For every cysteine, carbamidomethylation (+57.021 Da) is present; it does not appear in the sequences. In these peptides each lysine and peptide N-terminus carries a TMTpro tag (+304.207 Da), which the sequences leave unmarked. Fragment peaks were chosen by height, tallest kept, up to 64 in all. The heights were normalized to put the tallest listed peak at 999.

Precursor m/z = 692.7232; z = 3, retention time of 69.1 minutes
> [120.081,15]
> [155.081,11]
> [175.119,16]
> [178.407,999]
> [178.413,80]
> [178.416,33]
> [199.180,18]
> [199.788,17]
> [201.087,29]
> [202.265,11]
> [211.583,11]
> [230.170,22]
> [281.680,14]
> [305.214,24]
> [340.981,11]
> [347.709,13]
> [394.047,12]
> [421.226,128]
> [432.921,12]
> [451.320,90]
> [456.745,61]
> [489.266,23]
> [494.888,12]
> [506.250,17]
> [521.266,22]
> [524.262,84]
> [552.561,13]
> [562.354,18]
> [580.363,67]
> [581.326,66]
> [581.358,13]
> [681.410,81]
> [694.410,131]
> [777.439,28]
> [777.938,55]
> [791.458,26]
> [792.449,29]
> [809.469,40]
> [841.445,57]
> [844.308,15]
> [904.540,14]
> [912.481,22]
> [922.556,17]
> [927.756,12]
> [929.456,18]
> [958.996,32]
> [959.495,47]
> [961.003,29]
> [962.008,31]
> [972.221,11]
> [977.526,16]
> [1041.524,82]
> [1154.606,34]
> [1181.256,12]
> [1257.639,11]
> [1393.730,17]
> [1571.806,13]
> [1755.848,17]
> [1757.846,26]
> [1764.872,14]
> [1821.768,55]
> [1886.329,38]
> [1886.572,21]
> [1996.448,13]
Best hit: EFIM[Oxidation]AELIQTEK - 0.80 or EFIM[Oxidation]AELLQTEK - 0.15
These differ only by I and L, which have the same mass.
Peaks accounted for under the best match:
> [120.081,15] imm. F
> [155.081,11] n/a
> [175.119,16] n/a
> [178.407,999] n/a
> [178.413,80] n/a
> [178.416,33] n/a
> [199.180,18] n/a
> [199.788,17] n/a
> [201.087,29] n/a
> [202.265,11] n/a
> [211.583,11] n/a
> [230.170,22] n/a
> [281.680,14] y2-H2O^2
> [305.214,24] cleaved tag
> [340.981,11] n/a
> [347.709,13] n/a
> [394.047,12] n/a
> [421.226,128] n/a
> [432.921,12] n/a
> [451.320,90] y1
> [456.745,61] n/a
> [489.266,23] n/a
> [494.888,12] n/a
> [506.250,17] n/a
> [521.266,22] n/a
> [524.262,84] n/a
> [552.561,13] n/a
> [562.354,18] y2-H2O
> [580.363,67] y2
> [581.326,66] b2
> [581.358,13] n/a
> [681.410,81] y3
> [694.410,131] b3
> [777.439,28] n/a
> [777.938,55] n/a
> [791.458,26] y4-H2O
> [792.449,29] y4-NH3
> [809.469,40] y4
> [841.445,57] b4
> [844.308,15] n/a
> [904.540,14] y5-H2O
> [912.481,22] b5
> [922.556,17] y5
> [927.756,12] n/a
> [929.456,18] n/a
> [958.996,32] n/a
> [959.495,47] n/a
> [961.003,29] n/a
> [962.008,31] n/a
> [972.221,11] n/a
> [977.526,16] b6-CH4SO
> [1041.524,82] b6
> [1154.606,34] b7
> [1181.256,12] n/a
> [1257.639,11] n/a
> [1393.730,17] n/a
> [1571.806,13] n/a
> [1755.848,17] n/a
> [1757.846,26] n/a
> [1764.872,14] n/a
> [1821.768,55] n/a
> [1886.329,38] n/a
> [1886.572,21] n/a
> [1996.448,13] n/a

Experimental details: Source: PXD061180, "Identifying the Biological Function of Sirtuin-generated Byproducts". The biological source of the sample is Homo sapiens. Conditions of this sample: strain: HCT116; material: cell lysate; extract: soluble fraction after 48-58 °C heat gradient; multiplexed treatments: water control, O-acetyl-ADP-ribose, ADP-ribose, nicotinamide, NAD, AMP (1 mM each). The peptides result from digestion with trypsin. Instrument = Orbitrap Fusion Lumos; fragmentation = HCD.